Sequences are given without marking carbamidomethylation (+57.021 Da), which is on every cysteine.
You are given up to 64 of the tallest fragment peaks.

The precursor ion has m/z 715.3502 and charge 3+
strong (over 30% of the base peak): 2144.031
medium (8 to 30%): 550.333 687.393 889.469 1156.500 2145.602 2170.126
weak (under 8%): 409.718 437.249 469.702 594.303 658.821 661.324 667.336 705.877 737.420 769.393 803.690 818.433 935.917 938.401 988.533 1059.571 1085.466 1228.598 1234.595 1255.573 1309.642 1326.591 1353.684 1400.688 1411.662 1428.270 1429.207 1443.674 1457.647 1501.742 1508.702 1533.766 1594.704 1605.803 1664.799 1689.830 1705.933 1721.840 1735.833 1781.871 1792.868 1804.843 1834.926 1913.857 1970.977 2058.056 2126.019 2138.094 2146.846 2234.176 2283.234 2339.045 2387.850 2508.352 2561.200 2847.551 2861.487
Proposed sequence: DGHLDRDEFAVAMHLVYR
Certainty: almost certain
Elemental formula: C94H142N28O28S; Precursor mass error: +0.9 ppm; Intensity explained: 57%; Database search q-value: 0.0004
Peak identities: y6^2 = 409.718 | y3 = 437.249 | b8^2 = 469.702 | y4 = 550.333 | y5 = 687.393 | y6 = 818.433 | y7 = 889.469 | b8 = 938.401 | y8 = 988.533 | y9 = 1059.571 | b9 = 1085.466 | b10 = 1156.500 | b11 = 1255.573 | b12 = 1326.591 | b13 = 1457.647 | b14 = 1594.704 | y14 = 1721.840 | y15 = 1834.926 | p = 2144.031

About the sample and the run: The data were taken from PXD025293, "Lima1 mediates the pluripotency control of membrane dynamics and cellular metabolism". Sample: Mus musculus. The study examines the role of Lima1 in mouse embryos and pluripotent stem cells, including its control by the naive pluripotency circuit and its function in membrane blebbing and mitochondrial energetics. This proteomics dataset identifies potential Lima1 interactors by proximity-dependent biotinylation followed by enrichment of biotinylated peptides. Experimental condition: treatment: proximity-dependent biotinylation of Lima1 interactors; extract: anti-biotin antibody enrichment of biotinylated peptides. Peptides were produced with trypsin as the protease. The instrument used was timsTOF Pro. The peak lists were processed by MaxQuant, which moves fragments of known charge to their 1+ m/z.